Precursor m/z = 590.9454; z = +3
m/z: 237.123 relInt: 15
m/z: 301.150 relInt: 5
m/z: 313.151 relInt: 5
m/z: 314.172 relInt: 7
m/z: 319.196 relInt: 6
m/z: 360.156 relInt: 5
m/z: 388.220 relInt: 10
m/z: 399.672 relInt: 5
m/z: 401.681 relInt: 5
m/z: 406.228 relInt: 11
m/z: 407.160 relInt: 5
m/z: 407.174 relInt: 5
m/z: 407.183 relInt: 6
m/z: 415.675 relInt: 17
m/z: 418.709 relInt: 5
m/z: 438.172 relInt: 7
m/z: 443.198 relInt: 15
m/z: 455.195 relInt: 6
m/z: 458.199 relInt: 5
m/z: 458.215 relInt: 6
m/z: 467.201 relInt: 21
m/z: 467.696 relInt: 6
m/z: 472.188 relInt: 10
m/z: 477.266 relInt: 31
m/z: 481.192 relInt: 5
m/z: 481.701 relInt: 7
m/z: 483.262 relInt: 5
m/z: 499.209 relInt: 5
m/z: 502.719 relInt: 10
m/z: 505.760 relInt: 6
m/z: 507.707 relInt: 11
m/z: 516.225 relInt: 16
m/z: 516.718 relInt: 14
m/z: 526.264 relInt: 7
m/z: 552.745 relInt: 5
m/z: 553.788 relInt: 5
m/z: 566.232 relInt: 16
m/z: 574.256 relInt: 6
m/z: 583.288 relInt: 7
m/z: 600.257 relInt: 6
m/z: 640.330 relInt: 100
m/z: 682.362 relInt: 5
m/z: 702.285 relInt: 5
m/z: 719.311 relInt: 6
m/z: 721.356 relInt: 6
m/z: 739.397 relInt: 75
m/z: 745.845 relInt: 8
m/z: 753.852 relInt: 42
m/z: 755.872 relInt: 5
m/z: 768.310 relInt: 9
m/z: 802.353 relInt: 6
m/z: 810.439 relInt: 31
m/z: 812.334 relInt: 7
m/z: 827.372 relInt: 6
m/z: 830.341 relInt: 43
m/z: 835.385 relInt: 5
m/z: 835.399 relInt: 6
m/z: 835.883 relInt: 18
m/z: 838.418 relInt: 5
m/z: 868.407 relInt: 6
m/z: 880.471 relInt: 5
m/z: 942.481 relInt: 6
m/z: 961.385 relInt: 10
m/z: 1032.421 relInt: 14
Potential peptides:
1. TYGGHGEQMAVYASTAK	99%
Modifications: none
Chemical formula: C76H115N21O26S
Calculated mass: 1769.8043 Da
Cleavages seen: 11 of 16
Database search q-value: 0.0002
Precursor neutral mass: 1769.814 Da
Identified fragments: 237.123 = a2; 319.196 = y3; 388.220 = y4-H2O; 406.228 = y4; 407.160 = b8-NH3(2+); 415.675 = b8(2+); 472.188 = b9-H2O(2+); 477.266 = y5; 481.192 = b9(2+); 507.707 = b10-H2O(2+); 516.225 = b5; 516.718 = b10(2+); 526.264 = y10-H2O(2+); 640.330 = y6; 702.285 = b7; 739.397 = y7; 753.852 = y15(2+); 810.439 = y8; 812.334 = b8-H2O; 830.341 = b8; 835.385 = y16(2+); 961.385 = b9; 1032.421 = b10

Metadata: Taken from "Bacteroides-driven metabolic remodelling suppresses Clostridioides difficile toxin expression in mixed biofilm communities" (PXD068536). Species sampled: Phocaeicola dorei CL02T00C15. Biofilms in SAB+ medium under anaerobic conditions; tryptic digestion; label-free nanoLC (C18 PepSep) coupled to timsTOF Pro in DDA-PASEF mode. Sample conditions: strain: CL02T00C15; medium: SAB+ broth. Digestion enzyme: trypsin. The spectra were recorded on timsTOF Pro.